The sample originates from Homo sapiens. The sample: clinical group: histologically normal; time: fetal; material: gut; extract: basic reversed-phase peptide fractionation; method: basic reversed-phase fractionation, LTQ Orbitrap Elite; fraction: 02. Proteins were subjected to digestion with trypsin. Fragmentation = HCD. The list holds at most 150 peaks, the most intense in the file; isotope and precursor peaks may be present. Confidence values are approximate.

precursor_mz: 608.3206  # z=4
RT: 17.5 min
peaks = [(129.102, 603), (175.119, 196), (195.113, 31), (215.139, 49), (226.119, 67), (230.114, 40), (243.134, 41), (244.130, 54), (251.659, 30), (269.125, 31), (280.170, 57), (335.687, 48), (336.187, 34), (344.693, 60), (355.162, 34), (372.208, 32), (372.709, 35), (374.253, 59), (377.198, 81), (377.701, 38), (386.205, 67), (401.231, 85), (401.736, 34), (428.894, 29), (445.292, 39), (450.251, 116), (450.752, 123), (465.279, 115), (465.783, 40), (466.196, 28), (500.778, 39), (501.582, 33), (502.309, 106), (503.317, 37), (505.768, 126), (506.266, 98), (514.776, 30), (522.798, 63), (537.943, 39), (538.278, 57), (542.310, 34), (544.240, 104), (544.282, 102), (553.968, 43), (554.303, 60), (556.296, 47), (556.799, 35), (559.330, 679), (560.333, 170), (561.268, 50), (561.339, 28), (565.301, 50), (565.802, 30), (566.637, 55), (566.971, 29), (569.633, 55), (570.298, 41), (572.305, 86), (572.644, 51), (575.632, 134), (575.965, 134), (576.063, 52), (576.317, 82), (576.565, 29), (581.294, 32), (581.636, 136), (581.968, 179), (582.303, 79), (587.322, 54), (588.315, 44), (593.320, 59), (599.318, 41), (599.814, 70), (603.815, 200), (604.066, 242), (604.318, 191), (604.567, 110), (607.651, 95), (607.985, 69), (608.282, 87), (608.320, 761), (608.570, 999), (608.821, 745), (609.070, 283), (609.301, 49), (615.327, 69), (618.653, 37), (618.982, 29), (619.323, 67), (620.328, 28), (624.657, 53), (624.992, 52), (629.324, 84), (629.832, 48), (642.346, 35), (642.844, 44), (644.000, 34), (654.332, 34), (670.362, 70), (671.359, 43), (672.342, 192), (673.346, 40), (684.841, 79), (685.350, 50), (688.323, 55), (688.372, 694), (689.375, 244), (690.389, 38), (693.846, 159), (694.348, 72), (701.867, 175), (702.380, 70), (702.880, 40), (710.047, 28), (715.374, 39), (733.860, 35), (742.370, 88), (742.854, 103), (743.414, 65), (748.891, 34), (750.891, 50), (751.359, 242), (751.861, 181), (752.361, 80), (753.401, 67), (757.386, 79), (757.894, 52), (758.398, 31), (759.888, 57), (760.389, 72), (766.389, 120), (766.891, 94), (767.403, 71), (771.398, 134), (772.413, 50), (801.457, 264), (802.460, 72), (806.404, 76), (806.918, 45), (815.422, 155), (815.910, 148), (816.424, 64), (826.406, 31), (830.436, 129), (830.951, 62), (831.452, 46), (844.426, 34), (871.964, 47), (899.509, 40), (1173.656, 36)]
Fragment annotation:
175.119,y1+
215.139,internal-LE-CO
230.114,internal-TQ
243.134,internal-LE
244.130,internal-DK
251.659,y5++
269.125,b2-NH3+
280.170,y6++
335.687,y7-H2O++
336.187,y7-H2O++ isotope
344.693,y7++
374.253,y3+
377.198,b9+++
386.205,b6++
401.231,y8++
401.736,y8++ isotope
445.292,y4+
450.251,b7++
450.752,b7++ isotope
465.279,y9++
465.783,y9++ isotope
502.309,y5+
503.317,y5+ isotope
505.768,b8-H2O++
506.266,b8-H2O++ isotope
514.776,b8++
522.798,y10++
542.310,y6-NH3+
544.240,b4+
553.968,y15+++
554.303,y15+++ isotope
556.296,b9-H2O++
556.799,b9-H2O++ isotope
559.330,y6+
560.333,y6+ isotope
561.339,y6+ 2nd isotope
565.301,b9++
565.802,b9++ isotope
576.063,y20++++
576.317,y20++++ isotope
576.565,y20++++ 2nd isotope
581.636,b14+++
581.968,b14+++ isotope
582.303,b14+++ 2nd isotope
587.322,y11++
603.815,parent-H2O++++
604.066,parent-NH3++++
604.318,parent-NH3++++ isotope
604.567,parent-NH3++++ 2nd isotope
608.320,parent++++
608.570,parent++++ isotope
608.821,parent++++ 2nd isotope
609.070,parent++++ 3rd isotope
624.657,b15+++
624.992,b15+++ isotope
629.324,b10++
642.346,y12-H2O++
642.844,y12-H2O++ isotope
654.332,b5-H2O+
670.362,y7-H2O+
671.359,y7-H2O+ isotope
672.342,b5+
673.346,b5+ isotope
684.841,b11-H2O++
688.372,y7+
689.375,y7+ isotope
693.846,b11++
694.348,b11++ isotope
701.867,y13++
742.854,b12-NH3++
751.359,b12++
751.861,b12++ isotope
752.361,b12++ 2nd isotope
753.401,b6-H2O+
757.386,y14-H2O++
757.894,y14-H2O++ isotope
758.398,y14-H2O++ 2nd isotope
766.389,y14++
766.891,y14++ isotope
771.398,b6+
801.457,y8+
802.460,y8+ isotope
806.404,b13-H2O++
815.422,b13++
830.436,y15++
871.964,b14++
899.509,b7+
Rank 1: EREEKVKETQEDKLEGGAAKR, probability 99%
Elemental formula: C100H172N32O38
Calculated monoisotopic mass: 2429.2510 Da
Error: +0.9 ppm
Backbone bonds with an ion: 17 of 20
Protein match: Band 4.1-like protein 2 (EPB41L2, O43491)
Location: 172-192
Neutral mass: 2429.253 Da